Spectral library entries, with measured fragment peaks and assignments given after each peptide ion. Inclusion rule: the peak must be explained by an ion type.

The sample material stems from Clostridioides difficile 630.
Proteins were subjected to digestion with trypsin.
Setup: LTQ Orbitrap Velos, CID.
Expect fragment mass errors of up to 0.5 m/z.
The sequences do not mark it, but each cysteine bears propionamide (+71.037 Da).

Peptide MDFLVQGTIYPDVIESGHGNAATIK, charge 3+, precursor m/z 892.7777
(394.16, 74) [b3]
(507.12, 101) [b4]
(606.33, 186) [b5]
(607.41, 67) [b5 isotope]
(734.43, 137) [b6]
(755.11, 320) [y15++]
(811.60, 78) [y8]
(836.70, 666) [y16++]
(861.57, 58) [b15++]
(868.39, 81) [y9]
(875.49, 93) [b8-NH3]
(943.76, 308) [y18++]
(955.63, 52) [y10]
(972.28, 1000) [y19++]
(987.59, 104) [b9-H2O]
(988.60, 76) [b9-H2O isotope]
(1005.50, 148) [b9]
(1006.54, 72) [b9 isotope]
(1036.29, 932) [y20++]
(1085.88, 504) [y21++]
(1142.59, 88) [y22++]
Reliability: fairly confident